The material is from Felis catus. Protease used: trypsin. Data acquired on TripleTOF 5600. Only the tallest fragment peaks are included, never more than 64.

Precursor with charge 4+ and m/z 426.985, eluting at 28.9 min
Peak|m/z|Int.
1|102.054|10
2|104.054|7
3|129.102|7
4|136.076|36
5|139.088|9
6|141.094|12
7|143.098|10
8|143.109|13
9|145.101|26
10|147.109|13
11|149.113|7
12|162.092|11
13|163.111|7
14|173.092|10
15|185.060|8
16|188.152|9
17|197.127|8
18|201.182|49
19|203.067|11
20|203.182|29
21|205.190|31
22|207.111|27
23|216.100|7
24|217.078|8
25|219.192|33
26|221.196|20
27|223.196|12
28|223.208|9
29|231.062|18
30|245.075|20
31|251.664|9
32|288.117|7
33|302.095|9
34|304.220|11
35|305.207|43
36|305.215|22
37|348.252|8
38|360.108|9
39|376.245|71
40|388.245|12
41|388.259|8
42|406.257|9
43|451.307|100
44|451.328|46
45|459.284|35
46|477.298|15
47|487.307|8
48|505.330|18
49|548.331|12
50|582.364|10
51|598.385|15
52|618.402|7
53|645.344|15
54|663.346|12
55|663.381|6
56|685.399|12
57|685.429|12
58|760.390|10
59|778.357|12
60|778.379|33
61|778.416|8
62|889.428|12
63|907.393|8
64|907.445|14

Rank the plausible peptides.
- [iTRAQ8plex]-ATADDELSFK[iTRAQ8plex]	99%

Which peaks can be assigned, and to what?
102.054 -> immonium E, 288.117 -> int. TAD, 302.095 -> int. ADD, 348.252 -> a1, 376.245 -> b1, 459.284 -> b2-H2O, 477.298 -> b2, 548.331 -> b3, 598.385 -> y2, 645.344 -> b4-H2O, 685.429 -> y3, 760.390 -> b5-H2O, 778.379 -> b5, 889.428 -> b6-H2O, 907.445 -> b6